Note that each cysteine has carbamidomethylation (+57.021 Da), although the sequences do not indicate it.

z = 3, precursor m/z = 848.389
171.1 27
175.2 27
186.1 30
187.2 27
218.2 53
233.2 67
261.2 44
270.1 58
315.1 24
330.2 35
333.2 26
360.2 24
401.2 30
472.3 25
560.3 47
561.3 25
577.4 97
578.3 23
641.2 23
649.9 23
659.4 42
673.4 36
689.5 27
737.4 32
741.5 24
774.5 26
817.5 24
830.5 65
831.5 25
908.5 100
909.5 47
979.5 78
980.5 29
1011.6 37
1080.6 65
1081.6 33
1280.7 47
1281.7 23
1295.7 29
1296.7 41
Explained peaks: 218.2 [y2], 333.2 [y3], 577.4 [y5], 737.4 [y6], 908.5 [y8], 979.5 [y9], 1080.6 [y10], 1295.7 [y12], 261.2 [b2], 315.1 [y3-H2O], 560.3 [y5-NH3], 659.4 [b14-H2O++], 233.2 [a2], 360.2 [b7++ or y6-H2O++], 578.3 [y5 isotope], 909.5 [y8 isotope], 980.5 [y9 isotope], 1081.6 [y10 isotope]
Peptide call: LFEGQGSGLGQSSSQTAGNCPFDAK - probable
Monoisotopic mass: 2542.1394 Da | Explained intensity: 55% | Bond coverage: 9 of 24 | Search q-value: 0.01

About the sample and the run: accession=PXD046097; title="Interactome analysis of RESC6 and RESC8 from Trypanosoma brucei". The sample derives from Trypanosoma brucei. Sample conditions: strain: procyclic form 29-13; material: mitochondrial extract; extract: streptavidin pulldown of biotinylated proteins; genotype: RESC6-TurboID, RESC14 RNAi. Proteolytic enzyme: trypsin. Fragment spectra were generated by HCD and measured on Orbitrap Fusion Lumos. Fragment m/z values are accurate only to about 0.5.